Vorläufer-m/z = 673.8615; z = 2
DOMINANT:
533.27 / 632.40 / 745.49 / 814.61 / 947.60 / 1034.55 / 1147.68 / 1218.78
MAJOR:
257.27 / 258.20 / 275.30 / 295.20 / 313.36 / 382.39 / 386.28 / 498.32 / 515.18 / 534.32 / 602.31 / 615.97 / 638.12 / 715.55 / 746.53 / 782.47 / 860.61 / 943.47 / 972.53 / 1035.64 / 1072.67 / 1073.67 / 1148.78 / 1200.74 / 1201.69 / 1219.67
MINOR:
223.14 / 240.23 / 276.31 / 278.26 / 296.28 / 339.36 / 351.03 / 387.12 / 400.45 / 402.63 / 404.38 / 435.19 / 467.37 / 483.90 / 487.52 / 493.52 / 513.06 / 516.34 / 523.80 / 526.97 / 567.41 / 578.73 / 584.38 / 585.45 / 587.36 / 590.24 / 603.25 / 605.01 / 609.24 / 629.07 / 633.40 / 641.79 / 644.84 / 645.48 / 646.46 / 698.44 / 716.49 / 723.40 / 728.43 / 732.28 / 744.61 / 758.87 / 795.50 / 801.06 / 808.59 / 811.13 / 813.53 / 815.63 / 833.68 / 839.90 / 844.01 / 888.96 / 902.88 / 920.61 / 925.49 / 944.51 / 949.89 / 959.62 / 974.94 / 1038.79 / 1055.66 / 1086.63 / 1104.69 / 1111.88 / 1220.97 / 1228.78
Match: KALSSDIVEEQK
Confidence: 0.99
PTMs: none; Mass error: -0.3 ppm; Intensity explained: 58%
Matched peaks: 275.30 is y2; 404.38 is y3; 533.27 is y4; 632.40 is y5; 745.49 is y6; 860.61 is y7; 947.60 is y8; 1034.55 is y9; 1147.68 is y10; 1218.78 is y11; 313.36 is b3; 400.45 is b4; 487.52 is b5; 715.55 is b7; 814.61 is b8; 1072.67 is b10; 1200.74 is b11; 257.27 is y2-H2O; 386.28 is y3-H2O; 382.39 is b4-H2O; 584.38 is b6-H2O; 698.44 is b7-NH3; 1055.66 is b10-NH3; 387.12 is y3-H2O isotope; 534.32 is y4 isotope; 633.40 is y5 isotope; 716.49 is b7 isotope; 746.53 is y6 isotope; 815.63 is b8 isotope; 1035.64 is y9 isotope; 1073.67 is b10 isotope; 1148.78 is y10 isotope; 1219.67 is y11 isotope

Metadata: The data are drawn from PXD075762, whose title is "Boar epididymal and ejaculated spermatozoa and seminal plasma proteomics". The sample was sourced from Sus scrofa domesticus. Protease for the digest: trypsin. Run on LTQ Orbitrap Velos, fragmented with CID. MS2 resolution: low (0.5 m/z tolerance).